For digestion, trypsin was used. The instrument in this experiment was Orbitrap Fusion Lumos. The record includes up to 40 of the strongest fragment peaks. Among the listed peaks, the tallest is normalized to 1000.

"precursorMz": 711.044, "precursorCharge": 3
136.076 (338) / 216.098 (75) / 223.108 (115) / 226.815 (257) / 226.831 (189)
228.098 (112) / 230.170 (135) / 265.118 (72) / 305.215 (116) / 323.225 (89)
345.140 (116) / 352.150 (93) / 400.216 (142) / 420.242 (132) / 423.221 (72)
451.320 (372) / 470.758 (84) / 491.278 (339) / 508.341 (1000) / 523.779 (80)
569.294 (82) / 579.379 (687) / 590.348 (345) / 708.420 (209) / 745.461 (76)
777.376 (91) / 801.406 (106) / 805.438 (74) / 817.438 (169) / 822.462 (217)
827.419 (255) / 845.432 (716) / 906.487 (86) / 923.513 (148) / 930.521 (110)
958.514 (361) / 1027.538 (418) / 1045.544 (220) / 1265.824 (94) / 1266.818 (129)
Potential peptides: {"[+304.2071]-DAVN[-17.0265]GTISYTNEAGK[+304.2071]": 0.70}
Measured neutral mass: 2130.110 Da
Marked peaks: imm(Y) (136.076) | int. TN (216.098) | int. YT (265.118) | intact tag (305.215) | int. TNE (345.140) | int. SYT (352.150) | b(1) (420.242) | y(1) (451.320) | b(2) (491.278) | y(2) (508.341) | y(3) (579.379) | b(3) (590.348) | y(4) (708.420) | y(5)-17 (805.438) | a(6) (817.438) | y(5) (822.462) | b(6)-18 (827.419) | b(6) (845.432) | y(6)-17 (906.487) | y(6) (923.513) | a(7) (930.521) | b(7) (958.514) | b(8)-18 (1027.538) | b(8) (1045.544)